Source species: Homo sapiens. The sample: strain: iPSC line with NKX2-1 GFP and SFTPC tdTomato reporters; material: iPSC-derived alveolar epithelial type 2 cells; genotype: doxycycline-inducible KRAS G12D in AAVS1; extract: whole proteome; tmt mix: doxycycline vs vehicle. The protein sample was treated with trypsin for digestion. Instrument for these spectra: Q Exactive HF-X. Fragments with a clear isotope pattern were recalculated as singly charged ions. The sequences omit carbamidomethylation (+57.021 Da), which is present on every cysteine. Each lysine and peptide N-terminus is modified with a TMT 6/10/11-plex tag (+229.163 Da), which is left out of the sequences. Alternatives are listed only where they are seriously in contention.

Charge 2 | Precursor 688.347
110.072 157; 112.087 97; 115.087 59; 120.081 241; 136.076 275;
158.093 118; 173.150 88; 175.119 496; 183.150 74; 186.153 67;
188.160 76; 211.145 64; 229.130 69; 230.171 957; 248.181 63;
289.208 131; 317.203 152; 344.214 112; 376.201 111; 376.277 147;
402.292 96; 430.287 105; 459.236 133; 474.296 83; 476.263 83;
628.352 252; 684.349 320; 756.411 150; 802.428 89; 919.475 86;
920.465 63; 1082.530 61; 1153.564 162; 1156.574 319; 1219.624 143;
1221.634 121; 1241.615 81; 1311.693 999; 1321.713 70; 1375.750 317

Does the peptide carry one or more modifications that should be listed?
Yes, namely oxidation on M3.

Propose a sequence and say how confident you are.
1. SLM(ox)DQYFAR: 99%

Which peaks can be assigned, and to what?
m/z 112.09: Imm-R-NH3
m/z 120.08: Imm-F
m/z 136.08: Imm-Y
m/z 158.09: y1-NH3
m/z 175.12: y1
m/z 229.13: y2-NH3
m/z 230.17: whole tag
m/z 289.21: a1
m/z 317.20: b1
m/z 376.20: y3-NH3
m/z 402.29: a2
m/z 430.29: b2
m/z 628.35: b4-CH4SO
m/z 684.35: y5
m/z 756.41: b5-CH4SO
m/z 919.48: b6-CH4SO